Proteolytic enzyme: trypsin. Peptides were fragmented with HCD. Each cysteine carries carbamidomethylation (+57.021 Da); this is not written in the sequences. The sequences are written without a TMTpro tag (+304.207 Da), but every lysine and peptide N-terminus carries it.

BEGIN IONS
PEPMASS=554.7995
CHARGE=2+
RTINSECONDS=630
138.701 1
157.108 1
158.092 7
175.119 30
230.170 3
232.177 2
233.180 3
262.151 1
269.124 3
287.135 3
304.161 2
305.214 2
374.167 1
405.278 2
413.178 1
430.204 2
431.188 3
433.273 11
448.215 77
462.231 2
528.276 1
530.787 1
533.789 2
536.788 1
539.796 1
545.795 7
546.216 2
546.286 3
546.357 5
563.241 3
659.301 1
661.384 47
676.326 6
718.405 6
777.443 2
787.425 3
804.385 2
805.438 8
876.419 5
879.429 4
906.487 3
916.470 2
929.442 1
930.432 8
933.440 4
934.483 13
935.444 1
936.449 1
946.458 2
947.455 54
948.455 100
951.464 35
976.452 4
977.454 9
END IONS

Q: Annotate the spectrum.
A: 175.119: y1 +R | 304.161: y2 +E | 448.215: y4 +GS | 563.241: y5 +D | 676.326: y6 +L | 433.273: b1 +Q | 546.357: b2 +L | 661.384: b3 +D | 718.405: b4 +G | 805.438: b5 +S | 934.483: b6 +E | 157.108: y1-H2O | 158.092: y1-NH3 | 287.135: y2-NH3 | 374.167: y3-NH3 | 430.204: y4-H2O | 431.188: y4-NH3 | 546.216: y5-NH3 | 659.301: y6-NH3 | 787.425: b5-H2O | 916.470: b6-H2O | 405.278: a1 | 777.443: a5 | 906.487: a6 | 545.795: precursor-H2O²⁺ | 546.286: precursor-NH3²⁺ | 305.214: whole tag

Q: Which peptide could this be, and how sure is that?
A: QLDGSER
Confidence in the match: almost certain
Lower-ranked matches: -

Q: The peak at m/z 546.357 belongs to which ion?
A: The peak at m/z 546.357 comes from b2, that is, the first 2 residues (QL), charge 1+.

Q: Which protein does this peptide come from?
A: Ubiquitin-protein ligase E3C (Ube3c, Q80U95), residues 131 to 137.

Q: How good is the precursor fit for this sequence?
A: The mass error is 0.0 ppm, as the calculated m/z is 554.7995.